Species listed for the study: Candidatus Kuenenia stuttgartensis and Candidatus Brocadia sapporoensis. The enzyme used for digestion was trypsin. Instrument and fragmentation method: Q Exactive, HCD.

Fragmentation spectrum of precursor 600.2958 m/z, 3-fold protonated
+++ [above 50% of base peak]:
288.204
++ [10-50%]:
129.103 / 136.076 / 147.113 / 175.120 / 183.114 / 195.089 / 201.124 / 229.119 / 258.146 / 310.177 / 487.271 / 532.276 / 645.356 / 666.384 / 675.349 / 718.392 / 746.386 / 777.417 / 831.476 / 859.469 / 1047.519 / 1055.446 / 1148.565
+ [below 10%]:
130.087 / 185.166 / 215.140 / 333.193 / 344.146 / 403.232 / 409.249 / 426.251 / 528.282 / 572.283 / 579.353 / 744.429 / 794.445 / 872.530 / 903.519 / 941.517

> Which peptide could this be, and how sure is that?
LDDIGHTGMDVIEDIR, 0.99

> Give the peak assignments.
175.12 (y1), 288.20 (y2), 403.23 (y3), 532.28 (y4), 645.36 (y5), 744.43 (y6), 1047.52 (y9), 1148.57 (y10), 229.12 (b2), 344.15 (b3), 1055.45 (b10), 201.12 (a2), 195.09 (GH internal)
Likely co-fragmented peptide: LREEFALFQSGIVYK, 3+, precursor 600.66. Ions: 147.11 (y1), 310.18 (y2), 409.25 (y3), 528.28 (b4), 579.35 (y5), 666.38 (y6), 675.35 (b5), 746.39 (b6), 794.45 (y7), 859.47 (b7), 941.52 (y8)